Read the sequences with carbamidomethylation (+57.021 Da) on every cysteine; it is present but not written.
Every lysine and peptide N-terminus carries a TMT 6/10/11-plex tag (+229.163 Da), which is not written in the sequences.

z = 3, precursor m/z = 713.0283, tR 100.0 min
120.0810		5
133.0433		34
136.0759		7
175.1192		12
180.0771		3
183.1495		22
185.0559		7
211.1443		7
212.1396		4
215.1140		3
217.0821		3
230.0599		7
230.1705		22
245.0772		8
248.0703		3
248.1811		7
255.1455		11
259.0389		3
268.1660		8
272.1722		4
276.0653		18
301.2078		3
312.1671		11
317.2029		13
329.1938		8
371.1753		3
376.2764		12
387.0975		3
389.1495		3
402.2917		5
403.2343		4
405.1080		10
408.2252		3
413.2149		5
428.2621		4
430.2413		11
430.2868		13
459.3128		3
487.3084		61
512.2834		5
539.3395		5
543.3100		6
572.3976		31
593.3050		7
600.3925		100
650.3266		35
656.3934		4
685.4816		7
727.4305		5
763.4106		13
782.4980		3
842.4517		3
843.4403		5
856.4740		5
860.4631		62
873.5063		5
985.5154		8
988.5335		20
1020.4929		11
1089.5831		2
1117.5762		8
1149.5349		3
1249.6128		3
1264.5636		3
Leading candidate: SLGLICDECPIGYTGPR
Probability: 99%
Other candidates: none close
Molecular formula: C89[13C]4H150N23[15N]O29S2 | Precursor error: +3.9 ppm | Explained intensity: 84% | Backbone bonds with an ion: 15 of 16 | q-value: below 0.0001 | Organism: Mus musculus
Assignments: 133.0433 (C(cam) immonium), 136.0759 (Y immonium), 175.1192 (y1), 183.1495 (int PI-CO), 211.1443 (int PI), 217.0821 (int DE-CO), 230.1705 (whole tag), 245.0772 (int DE), 248.0703 (int CD-CO), 255.1455 (y2-NH3), 268.1660 (int PIG), 272.1722 (y2), 276.0653 (int CD), 312.1671 (y3-NH3), 317.2029 (b1), 329.1938 (y3), 371.1753 (int CPI), 387.0975 (int CDE-H2O), 389.1495 (int ICD), 402.2917 (a2), 405.1080 (int CDE), 413.2149 (y4-NH3), 430.2413 (y4), 430.2868 (b2), 459.3128 (a3), 487.3084 (b3), 572.3976 (a4), 593.3050 (y5), 600.3925 (b4), 650.3266 (y6), 763.4106 (y7), 842.4517 (y8-H2O), 843.4403 (y8-NH3), 860.4631 (y8), 873.5063 (b6), 988.5335 (b7), 1020.4929 (y9), 1089.5831 (a8), 1117.5762 (b8), 1149.5349 (y10), 1264.5636 (y11)

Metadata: The sample was obtained from Mus musculus. Conditions of this sample: material: spinal cord, Triton X-100 insoluble fraction; extract: 0.5% Triton X-100 insoluble fraction. Protease for the digest: trypsin. Tandem mass spectra were obtained on Orbitrap Fusion Lumos.